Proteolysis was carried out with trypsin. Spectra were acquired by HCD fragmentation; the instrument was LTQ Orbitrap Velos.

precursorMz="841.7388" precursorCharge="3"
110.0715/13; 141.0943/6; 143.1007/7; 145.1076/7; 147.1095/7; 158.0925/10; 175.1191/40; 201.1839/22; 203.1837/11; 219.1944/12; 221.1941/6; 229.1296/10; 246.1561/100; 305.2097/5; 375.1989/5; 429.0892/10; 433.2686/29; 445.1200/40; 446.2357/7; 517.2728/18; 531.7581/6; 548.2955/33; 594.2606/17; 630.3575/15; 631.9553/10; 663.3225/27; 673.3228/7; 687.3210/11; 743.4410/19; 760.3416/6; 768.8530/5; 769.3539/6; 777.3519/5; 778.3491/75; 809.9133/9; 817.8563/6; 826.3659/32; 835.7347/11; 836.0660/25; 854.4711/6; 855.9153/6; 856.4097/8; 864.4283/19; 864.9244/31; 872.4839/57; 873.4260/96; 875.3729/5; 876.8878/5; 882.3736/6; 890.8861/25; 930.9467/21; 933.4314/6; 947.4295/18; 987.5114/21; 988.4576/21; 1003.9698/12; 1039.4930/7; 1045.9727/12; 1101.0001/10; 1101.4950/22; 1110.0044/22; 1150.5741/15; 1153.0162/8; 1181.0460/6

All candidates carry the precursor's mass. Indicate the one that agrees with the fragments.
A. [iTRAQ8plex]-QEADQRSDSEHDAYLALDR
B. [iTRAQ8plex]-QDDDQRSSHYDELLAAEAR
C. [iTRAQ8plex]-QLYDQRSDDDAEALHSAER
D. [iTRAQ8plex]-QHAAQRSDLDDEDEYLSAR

Answer: B

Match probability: 0.99
Peak identities:
- 110.0715: imm(H)
- 158.0925: y1-NH3
- 175.1191: y1
- 229.1296: y2-NH3
- 246.1561: y2
- 305.2097: cleaved tag
- 375.1989: y3
- 433.2686: b1
- 446.2357: y4
- 517.2728: y5
- 531.7581: b6^2+
- 548.2955: b2
- 630.3575: y6
- 663.3225: b3
- 687.3210: b9^2+
- 743.4410: y7
- 760.3416: b4-H2O
- 768.8530: b10^2+
- 769.3539: b10^2+ iso1
- 778.3491: b4
- 817.8563: b11-NH3^2+
- 826.3659: b11^2+
- 835.7347: precursor-H2O^3+
- 836.0660: precursor-NH3^3+
- 854.4711: y8-H2O
- 864.4283: y15-H2O^2+
- 864.9244: y15-NH3^2+
- 872.4839: y8
- 873.4260: y15^2+
- 882.3736: b12-NH3^2+
- 890.8861: b12^2+
- 930.9467: y16^2+
- 947.4295: b13^2+
- 987.5114: y9
- 988.4576: y17^2+
- 1003.9698: b14^2+
- 1039.4930: b15^2+
- 1045.9727: y18^2+
- 1150.5741: y10